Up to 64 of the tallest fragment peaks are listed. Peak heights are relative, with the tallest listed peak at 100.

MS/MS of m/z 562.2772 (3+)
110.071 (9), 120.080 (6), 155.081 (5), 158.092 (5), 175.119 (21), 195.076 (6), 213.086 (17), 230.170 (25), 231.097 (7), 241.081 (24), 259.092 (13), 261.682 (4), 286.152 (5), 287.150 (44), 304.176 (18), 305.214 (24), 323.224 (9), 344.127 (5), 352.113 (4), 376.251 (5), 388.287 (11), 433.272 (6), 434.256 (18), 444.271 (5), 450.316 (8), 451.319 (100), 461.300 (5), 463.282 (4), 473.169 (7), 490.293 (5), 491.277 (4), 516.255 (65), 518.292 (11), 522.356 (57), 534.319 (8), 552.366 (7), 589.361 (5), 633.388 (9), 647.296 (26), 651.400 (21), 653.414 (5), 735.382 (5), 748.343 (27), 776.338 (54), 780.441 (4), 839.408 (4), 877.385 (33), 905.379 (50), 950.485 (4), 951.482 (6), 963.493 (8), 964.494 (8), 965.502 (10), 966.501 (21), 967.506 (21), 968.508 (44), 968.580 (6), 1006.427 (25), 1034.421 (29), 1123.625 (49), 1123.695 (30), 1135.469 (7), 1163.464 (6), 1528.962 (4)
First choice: FRPDMEEEEAK(tmtpro) (99%)
Formula: C66[13C]7H114N16[15N]2O25S | Calculated monoisotopic mass: 1683.8099 Da | Bond coverage: 8 of 10 | Protein match: Proteasome subunit beta type-7 (Psmb7, P70195) | Protein's organism: Mus musculus
What each peak is:
  120.080 F immonium
  213.086 int(PD)
  231.097 int(EE-CO)
  241.081 int(EE-H2O)
  259.092 int(EE)
  261.682 y2^2+
  287.150 b2-NH3
  304.176 b2
  305.214 tag ion
  344.127 int(PDM)
  451.319 y1
  473.169 int(PDME)
  516.255 b4
  522.356 y2
  633.388 y3-H2O
  647.296 b5
  651.400 y3
  748.343 a6
  776.338 b6
  780.441 y4
  877.385 a7
  905.379 b7
  1006.427 a8
  1034.421 b8
  1135.469 a9
  1163.464 b9

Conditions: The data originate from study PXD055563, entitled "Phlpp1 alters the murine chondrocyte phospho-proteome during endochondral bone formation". Sampled organism(s): Mus musculus. Recorded for this sample: material: chondrocytes; extract: total protein (unenriched); fraction: 05. Protein digestion was performed with trypsin. Acquired on Orbitrap Fusion Lumos.